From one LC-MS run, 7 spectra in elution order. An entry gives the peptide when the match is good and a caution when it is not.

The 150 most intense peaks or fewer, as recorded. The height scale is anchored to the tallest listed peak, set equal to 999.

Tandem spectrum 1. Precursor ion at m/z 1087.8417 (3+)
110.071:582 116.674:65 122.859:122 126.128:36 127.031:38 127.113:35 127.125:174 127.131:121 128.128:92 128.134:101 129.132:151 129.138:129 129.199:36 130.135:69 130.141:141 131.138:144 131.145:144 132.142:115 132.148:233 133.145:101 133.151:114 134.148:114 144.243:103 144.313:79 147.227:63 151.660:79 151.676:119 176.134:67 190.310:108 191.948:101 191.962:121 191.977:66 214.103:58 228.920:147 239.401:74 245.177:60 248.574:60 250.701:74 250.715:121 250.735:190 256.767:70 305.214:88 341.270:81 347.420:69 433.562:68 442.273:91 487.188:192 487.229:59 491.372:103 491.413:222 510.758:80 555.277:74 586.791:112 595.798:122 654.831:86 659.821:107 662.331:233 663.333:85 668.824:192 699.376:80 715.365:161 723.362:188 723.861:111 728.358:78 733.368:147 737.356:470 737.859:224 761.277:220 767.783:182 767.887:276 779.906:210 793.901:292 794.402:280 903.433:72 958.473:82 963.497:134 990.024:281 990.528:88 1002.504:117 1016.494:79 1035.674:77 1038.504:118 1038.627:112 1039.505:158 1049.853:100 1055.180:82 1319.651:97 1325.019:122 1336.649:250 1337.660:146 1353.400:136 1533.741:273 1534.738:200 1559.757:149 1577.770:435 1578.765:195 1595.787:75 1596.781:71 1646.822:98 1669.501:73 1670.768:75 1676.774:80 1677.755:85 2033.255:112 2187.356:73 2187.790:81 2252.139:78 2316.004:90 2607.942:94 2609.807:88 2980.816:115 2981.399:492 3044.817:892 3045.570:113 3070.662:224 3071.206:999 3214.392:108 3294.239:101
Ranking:
#1 (tmtpro)-HQETYGSTQHLPYSEVVTS(ph)APGTMTR, 0.70
#2 (tmtpro)-HQETYGSTQHLPYSEVVT(ph)SAPGTMTR, 0.15
Peak assignments (first sequence):
| m/z | ion |
|---|---|
| 662.33 | y6+ |
| 733.37 | y7+ +A |
| 442.27 | b1+ +(tmtpro)-H |
| 699.38 | b3+ +QE |
| 510.76 | b6++ +TYG |
| 1336.65 | b9+ +STQ |
| 668.82 | b9++ |
| 737.36 | b10++ +H |
| 793.90 | b11++ +L |
| 903.43 | y9-H3PO4+ |
| 1577.77 | y15-H3PO4+ |
| 1002.50 | b6-H2O+ |
| 595.80 | b8-H2O++ |
| 659.82 | b9-H2O++ |
| 728.36 | b10-H2O++ |
| 958.47 | b14-H2O++ |
| 1055.18 | precursor-H3PO4+++ |
| 110.07 | imm H |
| 305.21 | intact tag |
| 126.13 | reporter ion |
| 127.13 | reporter ion |
| 127.13 | reporter ion |
| 128.13 | reporter ion |
| 128.13 | reporter ion |
| 129.13 | reporter ion |
| 129.14 | reporter ion |
| 130.14 | reporter ion |
| 130.14 | reporter ion |
| 131.14 | reporter ion |
| 131.15 | reporter ion |
| 132.14 | reporter ion |
| 132.15 | reporter ion |
| 133.15 | reporter ion |
| 133.15 | reporter ion |
| 134.15 | reporter ion |
| 663.33 | y6+ M+1 |
| 737.86 | b10++ M+1 |
| 794.40 | b11++ M+1 |
| 1337.66 | b9+ M+1 |
| 1578.77 | y15-H3PO4+ M+1 |

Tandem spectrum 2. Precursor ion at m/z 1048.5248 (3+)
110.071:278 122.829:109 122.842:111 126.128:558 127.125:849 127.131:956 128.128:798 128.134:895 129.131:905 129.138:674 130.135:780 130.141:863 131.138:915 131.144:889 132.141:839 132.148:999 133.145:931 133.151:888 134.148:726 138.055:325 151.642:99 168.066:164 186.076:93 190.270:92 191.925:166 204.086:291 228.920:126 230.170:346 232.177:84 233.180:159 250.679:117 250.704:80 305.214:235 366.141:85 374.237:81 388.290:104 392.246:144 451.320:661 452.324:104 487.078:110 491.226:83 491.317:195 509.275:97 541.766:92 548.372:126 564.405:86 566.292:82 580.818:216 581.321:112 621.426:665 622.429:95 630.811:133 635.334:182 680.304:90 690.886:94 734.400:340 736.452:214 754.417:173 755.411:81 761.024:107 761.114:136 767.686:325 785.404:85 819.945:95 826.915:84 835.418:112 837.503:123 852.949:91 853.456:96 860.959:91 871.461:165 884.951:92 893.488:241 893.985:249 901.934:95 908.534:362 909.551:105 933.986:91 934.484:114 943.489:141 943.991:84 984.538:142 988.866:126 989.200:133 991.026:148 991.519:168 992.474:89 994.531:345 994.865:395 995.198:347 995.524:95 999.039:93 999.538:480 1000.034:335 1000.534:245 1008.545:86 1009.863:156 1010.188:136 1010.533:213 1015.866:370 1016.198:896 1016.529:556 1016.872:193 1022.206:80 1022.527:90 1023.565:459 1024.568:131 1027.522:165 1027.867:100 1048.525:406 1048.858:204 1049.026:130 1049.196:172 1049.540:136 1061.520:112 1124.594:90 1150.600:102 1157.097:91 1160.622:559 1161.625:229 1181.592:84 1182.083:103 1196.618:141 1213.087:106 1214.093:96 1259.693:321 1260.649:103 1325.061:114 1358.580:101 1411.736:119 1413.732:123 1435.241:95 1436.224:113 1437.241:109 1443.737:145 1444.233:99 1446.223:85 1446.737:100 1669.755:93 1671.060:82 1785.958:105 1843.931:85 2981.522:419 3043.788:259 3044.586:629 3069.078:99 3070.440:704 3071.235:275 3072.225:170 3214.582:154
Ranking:
#1 (tmtpro)-SS(ph)SSVHLM(ox)EPQTTVVHN(deam)ATDGIK(tmtpro), 0.90
Matched intensity: 62%
Source protein: Calcium/calmodulin-dependent protein kinase II gamma (Camk2g, A0A286YCB8)
Residues: 161-183
Taxon: Mus musculus
Peak assignments:
| m/z | ion |
|---|---|
| 451.32 | y1+ +K(tmtpro) |
| 564.41 | y2+ +I |
| 621.43 | y3+ +G |
| 736.45 | y4+ +D |
| 837.50 | y5+ +T |
| 908.53 | y6+ +A |
| 1023.57 | y7+ +N(deam) |
| 1160.62 | y8+ +H |
| 580.82 | y8++ |
| 1259.69 | y9+ +V |
| 1785.96 | y14+ |
| 893.49 | y14++ |
| 392.25 | b1+ +(tmtpro)-S |
| 541.77 | b7++ |
| 992.47 | b15++ |
| 1022.53 | y16-H2O++ |
| 635.33 | b4-H3PO4+ |
| 734.40 | b5-H3PO4+ |
| 871.46 | b6-H3PO4+ |
| 984.54 | b7-H3PO4+ |
| 566.29 | b8-H3PO4++ |
| 630.81 | b9-H3PO4++ |
| 943.49 | b15-H3PO4++ |
| 1213.09 | b20-H3PO4++ |
| 1015.87 | precursor-H3PO4+++ |
| 1048.53 | precursor+++ |
| 110.07 | imm H |
| 305.21 | intact tag |
| 126.13 | reporter ion |
| 127.13 | reporter ion |
| 127.13 | reporter ion |
| 128.13 | reporter ion |
| 128.13 | reporter ion |
| 129.13 | reporter ion |
| 129.14 | reporter ion |
| 130.14 | reporter ion |
| 130.14 | reporter ion |
| 131.14 | reporter ion |
| 131.14 | reporter ion |
| 132.14 | reporter ion |
| 132.15 | reporter ion |
| 133.15 | reporter ion |
| 133.15 | reporter ion |
| 134.15 | reporter ion |
| 452.32 | y1+ M+1 |
| 581.32 | y8++ M+1 |
| 622.43 | y3+ M+1 |
| 893.99 | y14++ M+1 |
| 943.99 | b15-H3PO4++ M+1 |
| 1016.20 | precursor-H3PO4+++ M+1 |
| 1016.53 | precursor-H3PO4+++ M+2 |
| 1016.87 | precursor-H3PO4+++ M+3 |
| 1024.57 | y7+ M+1 |
| 1048.86 | precursor+++ M+1 |
| 1049.20 | precursor+++ M+2 |
| 1161.63 | y8+ M+1 |

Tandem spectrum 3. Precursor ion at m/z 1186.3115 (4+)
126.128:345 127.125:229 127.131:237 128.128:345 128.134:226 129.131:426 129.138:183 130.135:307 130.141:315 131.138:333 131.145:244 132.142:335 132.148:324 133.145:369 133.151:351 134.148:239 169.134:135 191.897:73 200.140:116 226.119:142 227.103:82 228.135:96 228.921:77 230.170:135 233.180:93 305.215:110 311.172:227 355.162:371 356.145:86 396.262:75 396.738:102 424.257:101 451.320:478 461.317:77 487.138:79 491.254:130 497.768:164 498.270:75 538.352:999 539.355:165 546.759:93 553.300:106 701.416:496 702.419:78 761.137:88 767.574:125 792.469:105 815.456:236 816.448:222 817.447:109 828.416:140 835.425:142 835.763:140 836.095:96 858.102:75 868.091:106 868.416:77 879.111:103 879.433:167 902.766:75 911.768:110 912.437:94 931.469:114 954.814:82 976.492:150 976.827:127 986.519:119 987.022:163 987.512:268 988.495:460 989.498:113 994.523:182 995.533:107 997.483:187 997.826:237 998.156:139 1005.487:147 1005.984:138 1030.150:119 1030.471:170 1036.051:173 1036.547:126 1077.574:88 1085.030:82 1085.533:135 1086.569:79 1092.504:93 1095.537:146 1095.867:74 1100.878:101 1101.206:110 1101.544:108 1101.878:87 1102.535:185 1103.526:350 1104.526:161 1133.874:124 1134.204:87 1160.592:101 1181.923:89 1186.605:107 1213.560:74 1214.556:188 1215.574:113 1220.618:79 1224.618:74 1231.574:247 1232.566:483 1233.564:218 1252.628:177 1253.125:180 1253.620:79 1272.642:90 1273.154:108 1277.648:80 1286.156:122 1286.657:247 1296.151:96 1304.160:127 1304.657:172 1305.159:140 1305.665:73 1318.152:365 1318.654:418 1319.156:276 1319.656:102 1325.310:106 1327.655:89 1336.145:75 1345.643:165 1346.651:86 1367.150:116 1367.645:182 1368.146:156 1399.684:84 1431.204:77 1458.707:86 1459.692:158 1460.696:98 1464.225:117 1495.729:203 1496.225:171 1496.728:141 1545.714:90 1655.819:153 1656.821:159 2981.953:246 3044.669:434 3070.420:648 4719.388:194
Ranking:
#1 (tmtpro)-RYVS(ph)SDGTEK(tmtpro)EEVTM(ox)QGMPQEPVNIEDGDN(deam)YSK(tmtpro), 0.90
Matched intensity: 66%
Source protein: Ankyrin-2 (Ank2, Q8C8R3)
Residues: 3847-3879
Taxon: Mus musculus
Peak assignments:
| m/z | ion |
|---|---|
| 451.32 | y1+ +K(tmtpro) |
| 538.35 | y2+ +S |
| 701.42 | y3+ +Y |
| 816.45 | y4+ +N(deam) |
| 931.47 | y5+ +D |
| 988.50 | y6+ +G |
| 1103.53 | y7+ +D |
| 1232.57 | y8+ +E |
| 1345.64 | y9+ +I |
| 1459.69 | y10+ +N |
| 1655.82 | y12+ +PV |
| 828.42 | y12++ |
| 1005.49 | y15++ +PQE |
| 1030.47 | y31++++ |
| 461.32 | b1+ +(tmtpro)-R |
| 1092.50 | b6+ |
| 546.76 | b6++ |
| 1085.03 | b13++ |
| 868.09 | b17+++ |
| 1367.15 | b18++ +M |
| 911.77 | b18+++ |
| 1214.56 | y8-H2O+ |
| 1327.66 | y9-H2O+ |
| 792.47 | b4-H3PO4+ |
| 396.74 | b4-H3PO4++ |
| 994.52 | b6-H3PO4+ |
| 497.77 | b6-H3PO4++ |
| 986.52 | b12-H3PO4++ |
| 1036.05 | b13-H3PO4++ |
| 1086.57 | b14-H3PO4++ |
| 1252.63 | b17-H3PO4++ |
| 1318.15 | b18-H3PO4++ |
| 3070.42 | b21-NH3+ |
| 200.14 | internal-NI-CO |
| 226.12 | internal-PQ |
| 227.10 | internal-EP |
| 228.14 | internal-NI |
| 311.17 | internal-PVN |
| 355.16 | internal-PQE |
| 424.26 | internal-PVNI |
| 553.30 | internal-PVNIE |
| 305.22 | intact tag |
| 126.13 | reporter ion |
| 127.13 | reporter ion |
| 127.13 | reporter ion |
| 128.13 | reporter ion |
| 128.13 | reporter ion |
| 129.13 | reporter ion |
| 129.14 | reporter ion |
| 130.14 | reporter ion |
| 130.14 | reporter ion |
| 131.14 | reporter ion |
| 131.15 | reporter ion |
| 132.14 | reporter ion |
| 132.15 | reporter ion |
| 133.15 | reporter ion |
| 133.15 | reporter ion |
| 134.15 | reporter ion |
| 498.27 | b6-H3PO4++ M+1 |
| 539.36 | y2+ M+1 |
| 702.42 | y3+ M+1 |
| 817.45 | y4+ M+1 |
| 987.02 | b12-H3PO4++ M+1 |
| 989.50 | y6+ M+1 |
| 995.53 | b6-H3PO4+ M+1 |
| 1005.98 | y15++ M+1 |
| 1036.55 | b13-H3PO4++ M+1 |
| 1085.53 | b13++ M+1 |
| 1104.53 | y7+ M+1 |
| 1233.56 | y8+ M+1 |
| 1253.13 | b17-H3PO4++ M+1 |
| 1253.62 | b17-H3PO4++ M+2 |
| 1318.65 | b18-H3PO4++ M+1 |
| 1319.16 | b18-H3PO4++ M+2 |
| 1319.66 | b18-H3PO4++ M+3 |
| 1346.65 | y9+ M+1 |
| 1367.65 | b18++ M+1 |
| 1368.15 | b18++ M+2 |
| 1460.70 | y10+ M+1 |
| 1656.82 | y12+ M+1 |

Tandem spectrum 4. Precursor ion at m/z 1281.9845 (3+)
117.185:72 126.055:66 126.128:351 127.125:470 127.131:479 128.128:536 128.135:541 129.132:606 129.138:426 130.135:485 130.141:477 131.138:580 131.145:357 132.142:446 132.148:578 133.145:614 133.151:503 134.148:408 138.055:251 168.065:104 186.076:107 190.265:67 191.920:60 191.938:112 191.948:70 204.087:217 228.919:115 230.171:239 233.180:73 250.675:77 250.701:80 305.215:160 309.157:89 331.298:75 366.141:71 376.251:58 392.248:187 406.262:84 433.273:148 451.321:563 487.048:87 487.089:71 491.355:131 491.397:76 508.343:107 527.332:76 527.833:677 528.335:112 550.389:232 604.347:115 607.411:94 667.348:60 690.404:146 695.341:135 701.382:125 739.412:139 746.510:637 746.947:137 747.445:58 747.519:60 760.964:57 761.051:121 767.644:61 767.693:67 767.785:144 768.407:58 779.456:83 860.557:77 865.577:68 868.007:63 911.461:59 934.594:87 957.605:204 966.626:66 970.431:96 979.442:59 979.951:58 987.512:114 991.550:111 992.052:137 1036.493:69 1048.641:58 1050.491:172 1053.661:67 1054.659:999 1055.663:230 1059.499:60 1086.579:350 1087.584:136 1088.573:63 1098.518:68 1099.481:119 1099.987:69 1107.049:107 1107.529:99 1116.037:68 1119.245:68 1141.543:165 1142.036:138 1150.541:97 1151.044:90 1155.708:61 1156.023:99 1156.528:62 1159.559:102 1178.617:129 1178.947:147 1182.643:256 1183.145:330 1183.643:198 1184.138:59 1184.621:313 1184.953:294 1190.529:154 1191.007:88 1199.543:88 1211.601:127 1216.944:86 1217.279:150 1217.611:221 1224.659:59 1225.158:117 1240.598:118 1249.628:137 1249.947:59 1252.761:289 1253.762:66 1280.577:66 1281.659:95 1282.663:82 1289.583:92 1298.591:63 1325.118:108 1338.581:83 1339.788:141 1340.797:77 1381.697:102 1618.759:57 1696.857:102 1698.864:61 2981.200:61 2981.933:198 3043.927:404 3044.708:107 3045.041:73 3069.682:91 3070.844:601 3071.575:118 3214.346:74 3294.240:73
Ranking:
#1 (tmtpro)-TK(tmtpro)QPANMILETGQES(ph)ETTSEEAGDVGK(tmtpro) via the M+1 peak, 0.30
#2 (tmtpro)-TK(tmtpro)QPANMILETGQESET(ph)TSEEAGDVGK(tmtpro) via the M+1 peak, 0.20
#3 (tmtpro)-TK(tmtpro)QPANMILET(ph)GQESETTSEEAGDVGK(tmtpro) via the M+1 peak, 0.20
#4 (tmtpro)-TK(tmtpro)QPANMILETGQESETTS(ph)EEAGDVGK(tmtpro) via the M+1 peak, 0.10
Peak assignments (first sequence):
| m/z | ion |
|---|---|
| 451.32 | y1+ +K(tmtpro) |
| 508.34 | y2+ +G |
| 607.41 | y3+ +V |
| 779.46 | y5+ +GD |
| 406.26 | b1+ +(tmtpro)-T |
| 966.63 | b3+ +K(tmtpro)Q |
| 690.40 | b7++ |
| 746.95 | b8++ +I |
| 868.01 | b10++ +LE |
| 1618.76 | b24++ |
| 1289.58 | y21-NH3++ |
| 1225.16 | b17-H3PO4++ |
| 305.22 | intact tag |
| 126.13 | reporter ion |
| 127.13 | reporter ion |
| 127.13 | reporter ion |
| 128.13 | reporter ion |
| 128.14 | reporter ion |
| 129.13 | reporter ion |
| 129.14 | reporter ion |
| 130.14 | reporter ion |
| 130.14 | reporter ion |
| 131.14 | reporter ion |
| 131.15 | reporter ion |
| 132.14 | reporter ion |
| 132.15 | reporter ion |
| 133.15 | reporter ion |
| 133.15 | reporter ion |
| 134.15 | reporter ion |
| 747.45 | b8++ M+1 |

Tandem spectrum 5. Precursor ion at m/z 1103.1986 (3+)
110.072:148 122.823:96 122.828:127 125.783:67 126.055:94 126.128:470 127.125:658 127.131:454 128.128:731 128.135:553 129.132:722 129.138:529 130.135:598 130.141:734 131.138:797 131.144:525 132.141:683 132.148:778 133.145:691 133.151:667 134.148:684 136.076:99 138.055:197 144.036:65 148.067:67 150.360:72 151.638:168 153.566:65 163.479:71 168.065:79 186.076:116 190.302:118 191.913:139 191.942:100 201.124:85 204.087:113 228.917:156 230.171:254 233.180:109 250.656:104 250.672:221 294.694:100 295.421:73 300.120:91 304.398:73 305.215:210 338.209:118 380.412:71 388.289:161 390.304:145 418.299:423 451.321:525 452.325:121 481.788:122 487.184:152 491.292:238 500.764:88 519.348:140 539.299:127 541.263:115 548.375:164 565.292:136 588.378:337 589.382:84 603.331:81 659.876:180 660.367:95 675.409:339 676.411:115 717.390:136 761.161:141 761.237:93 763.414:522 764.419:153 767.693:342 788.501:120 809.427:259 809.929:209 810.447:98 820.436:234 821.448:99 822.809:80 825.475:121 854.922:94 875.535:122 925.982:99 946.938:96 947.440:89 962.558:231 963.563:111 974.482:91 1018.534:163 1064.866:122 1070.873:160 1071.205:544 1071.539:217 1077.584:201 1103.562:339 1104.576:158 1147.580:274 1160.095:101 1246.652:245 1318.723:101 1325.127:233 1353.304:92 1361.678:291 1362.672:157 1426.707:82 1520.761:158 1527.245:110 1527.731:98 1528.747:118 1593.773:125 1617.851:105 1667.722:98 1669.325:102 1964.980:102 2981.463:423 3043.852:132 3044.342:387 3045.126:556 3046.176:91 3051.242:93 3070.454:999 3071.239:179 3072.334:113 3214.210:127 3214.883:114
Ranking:
#1 (tmtpro)-ITENGPTEVDYS(ph)PSDIQDSSLSHK(tmtpro), 0.45
#2 (tmtpro)-ITENGPT(ph)EVDYSPSDIQDSSLSHK(tmtpro), 0.40
#3 (tmtpro)-ITENGPTEVDY(ph)SPSDIQDSSLSHK(tmtpro), 0.10
Source protein: Microtubule-associated protein 1B (Map1b, P14873)
Residues: 1675-1698
Taxon: Mus musculus
Peak assignments (first sequence):
| m/z | ion |
|---|---|
| 451.32 | y1+ +K(tmtpro) |
| 588.38 | y2+ +H |
| 294.69 | y2++ |
| 675.41 | y3+ +S |
| 338.21 | y3++ |
| 788.50 | y4+ +L |
| 875.54 | y5+ +S |
| 962.56 | y6+ +S |
| 481.79 | y6++ |
| 1077.58 | y7+ +D |
| 539.30 | y7++ |
| 603.33 | y8++ +Q |
| 1318.72 | y9+ +I |
| 659.88 | y9++ |
| 717.39 | y10++ +D |
| 1520.76 | y11+ +S |
| 1617.85 | y12+ +P |
| 809.43 | y12++ |
| 418.30 | b1+ +(tmtpro)-I |
| 519.35 | b2+ +T |
| 1964.98 | y15-H3PO4+ |
| 1147.58 | y18-H3PO4++ |
| 390.30 | a1+ |
| 300.12 | internal-PSD |
| 541.26 | internal-PSDIQ |
| 110.07 | imm H |
| 136.08 | imm Y |
| 305.22 | intact tag |
| 126.13 | reporter ion |
| 127.13 | reporter ion |
| 127.13 | reporter ion |
| 128.13 | reporter ion |
| 128.14 | reporter ion |
| 129.13 | reporter ion |
| 129.14 | reporter ion |
| 130.14 | reporter ion |
| 130.14 | reporter ion |
| 131.14 | reporter ion |
| 131.14 | reporter ion |
| 132.14 | reporter ion |
| 132.15 | reporter ion |
| 133.15 | reporter ion |
| 133.15 | reporter ion |
| 134.15 | reporter ion |
| 452.33 | y1+ M+1 |
| 589.38 | y2+ M+1 |
| 676.41 | y3+ M+1 |
| 809.93 | y12++ M+1 |
| 963.56 | y6+ M+1 |

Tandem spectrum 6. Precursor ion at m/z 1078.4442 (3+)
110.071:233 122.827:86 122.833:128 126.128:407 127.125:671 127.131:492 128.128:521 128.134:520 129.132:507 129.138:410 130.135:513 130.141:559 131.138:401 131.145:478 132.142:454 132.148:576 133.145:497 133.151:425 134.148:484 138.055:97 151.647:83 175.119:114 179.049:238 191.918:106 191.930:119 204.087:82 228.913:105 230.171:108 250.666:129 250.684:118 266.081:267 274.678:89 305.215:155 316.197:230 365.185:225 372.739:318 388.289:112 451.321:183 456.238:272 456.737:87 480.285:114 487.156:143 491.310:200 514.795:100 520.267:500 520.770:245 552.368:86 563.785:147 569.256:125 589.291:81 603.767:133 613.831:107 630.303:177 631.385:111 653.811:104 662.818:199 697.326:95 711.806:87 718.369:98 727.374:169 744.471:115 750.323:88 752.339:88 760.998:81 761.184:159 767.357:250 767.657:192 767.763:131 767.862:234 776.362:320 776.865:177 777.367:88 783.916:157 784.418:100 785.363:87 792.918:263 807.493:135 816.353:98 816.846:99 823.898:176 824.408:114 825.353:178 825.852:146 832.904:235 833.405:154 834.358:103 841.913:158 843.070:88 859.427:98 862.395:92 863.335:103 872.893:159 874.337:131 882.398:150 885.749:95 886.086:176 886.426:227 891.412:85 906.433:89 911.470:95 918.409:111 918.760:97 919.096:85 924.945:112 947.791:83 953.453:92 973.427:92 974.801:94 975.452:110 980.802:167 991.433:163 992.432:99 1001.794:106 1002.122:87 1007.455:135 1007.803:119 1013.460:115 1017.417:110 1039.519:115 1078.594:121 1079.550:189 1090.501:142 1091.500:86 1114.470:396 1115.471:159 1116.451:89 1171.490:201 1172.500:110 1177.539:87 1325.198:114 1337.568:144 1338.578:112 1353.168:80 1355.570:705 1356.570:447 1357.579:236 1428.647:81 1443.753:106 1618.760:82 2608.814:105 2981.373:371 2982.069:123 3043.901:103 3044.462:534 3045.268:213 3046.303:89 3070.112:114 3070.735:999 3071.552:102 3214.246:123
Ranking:
#1 (tmtpro)-SRT(ph)LS(ph)QS(ph)SESGTLPSGPPGHTMEVSC(cam), 0.35
#2 (tmtpro)-S(ph)RTLS(ph)QS(ph)SESGTLPSGPPGHTMEVSC(cam), 0.25
#3 (tmtpro)-SRT(ph)LS(ph)QSS(ph)ESGTLPSGPPGHTMEVSC(cam), 0.20
#4 (tmtpro)-S(ph)RTLS(ph)QSS(ph)ESGTLPSGPPGHTMEVSC(cam), 0.15
Source protein: Protein NDRG2 (Ndrg2, Q9QYG0)
Residues: 346-371
Taxon: Mus musculus
Peak assignments (first sequence):
| m/z | ion |
|---|---|
| 179.05 | y1+ +C(cam) |
| 266.08 | y2+ +S |
| 863.34 | y7+ |
| 1017.42 | y9+ +PG |
| 1114.47 | y10+ +P |
| 1171.49 | y11+ +G |
| 1355.57 | y13+ +PS |
| 785.36 | y15++ +TL |
| 274.68 | b2++ +(tmtpro)-SR |
| 365.19 | b3++ +T(ph) |
| 569.26 | b6++ +LS(ph)Q |
| 1337.57 | y13-H2O+ |
| 631.39 | b3-H3PO4+ |
| 316.20 | b3-H3PO4++ |
| 744.47 | b4-H3PO4+ |
| 372.74 | b4-H3PO4++ |
| 911.47 | b5-H3PO4+ |
| 991.43 | b5-H2O+ |
| 456.24 | b5-H3PO4++ |
| 520.27 | b6-H3PO4++ |
| 603.77 | b7-H3PO4++ |
| 711.81 | b9-H3PO4++ |
| 834.36 | b12-H3PO4++ |
| 874.34 | b12-H2O++ |
| 110.07 | imm H |
| 305.22 | intact tag |
| 126.13 | reporter ion |
| 127.13 | reporter ion |
| 127.13 | reporter ion |
| 128.13 | reporter ion |
| 128.13 | reporter ion |
| 129.13 | reporter ion |
| 129.14 | reporter ion |
| 130.14 | reporter ion |
| 130.14 | reporter ion |
| 131.14 | reporter ion |
| 131.15 | reporter ion |
| 132.14 | reporter ion |
| 132.15 | reporter ion |
| 133.15 | reporter ion |
| 133.15 | reporter ion |
| 134.15 | reporter ion |
| 456.74 | b5-H3PO4++ M+1 |
| 520.77 | b6-H3PO4++ M+1 |
| 992.43 | b5-H2O+ M+1 |
| 1115.47 | y10+ M+1 |
| 1172.50 | y11+ M+1 |
| 1338.58 | y13-H2O+ M+1 |
| 1356.57 | y13+ M+1 |
| 1357.58 | y13+ M+2 |

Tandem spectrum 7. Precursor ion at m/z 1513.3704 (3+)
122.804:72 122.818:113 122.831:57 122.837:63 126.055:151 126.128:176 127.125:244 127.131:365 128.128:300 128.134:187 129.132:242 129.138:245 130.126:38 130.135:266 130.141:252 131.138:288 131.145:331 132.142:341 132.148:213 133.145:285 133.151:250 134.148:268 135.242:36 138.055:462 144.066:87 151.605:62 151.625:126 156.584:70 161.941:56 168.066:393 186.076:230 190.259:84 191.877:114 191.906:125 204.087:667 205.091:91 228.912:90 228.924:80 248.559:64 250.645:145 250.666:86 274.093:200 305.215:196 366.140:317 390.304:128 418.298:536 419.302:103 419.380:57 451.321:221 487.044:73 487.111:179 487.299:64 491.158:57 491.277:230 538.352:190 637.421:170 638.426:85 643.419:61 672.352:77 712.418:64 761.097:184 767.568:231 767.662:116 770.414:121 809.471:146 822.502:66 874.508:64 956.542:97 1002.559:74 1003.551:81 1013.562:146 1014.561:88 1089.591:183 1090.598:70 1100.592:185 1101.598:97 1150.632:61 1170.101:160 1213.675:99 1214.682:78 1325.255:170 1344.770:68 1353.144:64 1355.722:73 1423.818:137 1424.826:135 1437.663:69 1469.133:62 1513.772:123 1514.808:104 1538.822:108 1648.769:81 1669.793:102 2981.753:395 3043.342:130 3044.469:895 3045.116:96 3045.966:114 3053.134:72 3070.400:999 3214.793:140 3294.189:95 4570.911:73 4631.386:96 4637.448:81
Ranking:
#1 (tmtpro)-LPQSGSQSSM(ox)IPS(ph)PPEDDEEEDNDEPLLSGFGDVSK(tmtpro) via the M+1 peak, 0.65
#2 (tmtpro)-LPQSGSQSS(ph)M(ox)IPSPPEDDEEEDNDEPLLSGFGDVSK(tmtpro) via the M+1 peak, 0.20
Source protein: Rab GTPase-activating protein 1 (Rabgap1, A2AWA9)
Residues: 491-526
Taxon: Mus musculus
Peak assignments (first sequence):
| m/z | ion |
|---|---|
| 451.32 | y1+ +K(tmtpro) |
| 538.35 | y2+ +S |
| 637.42 | y3+ +V |
| 809.47 | y5+ +GD |
| 956.54 | y6+ +F |
| 1013.56 | y7+ +G |
| 1100.59 | y8+ +S |
| 1213.68 | y9+ +L |
| 1423.82 | y11+ +PL |
| 712.42 | y11++ |
| 418.30 | b1+ +(tmtpro)-L |
| 643.42 | b3+ +PQ |
| 874.51 | b6+ +SGS |
| 1002.56 | b7+ +Q |
| 1089.59 | b8+ +S |
| 390.30 | a1+ |
| 491.16 | internal-S(ph)PPE |
| 305.22 | intact tag |
| 126.13 | reporter ion |
| 127.13 | reporter ion |
| 127.13 | reporter ion |
| 128.13 | reporter ion |
| 128.13 | reporter ion |
| 129.13 | reporter ion |
| 129.14 | reporter ion |
| 130.14 | reporter ion |
| 130.14 | reporter ion |
| 131.14 | reporter ion |
| 131.15 | reporter ion |
| 132.14 | reporter ion |
| 132.15 | reporter ion |
| 133.15 | reporter ion |
| 133.15 | reporter ion |
| 134.15 | reporter ion |
| 419.30 | b1+ M+1 |
| 638.43 | y3+ M+1 |
| 1014.56 | y7+ M+1 |
| 1090.60 | b8+ M+1 |
| 1101.60 | y8+ M+1 |
| 1214.68 | y9+ M+1 |
| 1424.83 | y11+ M+1 |

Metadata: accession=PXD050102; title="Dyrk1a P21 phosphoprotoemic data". Source organism: Mus musculus. Sample details: material: whole brain; time: postnatal day 21; extract: phosphopeptide immunoaffinity enrichment. Proteins were cut into peptides with trypsin. Instrument: Orbitrap Fusion, HCD.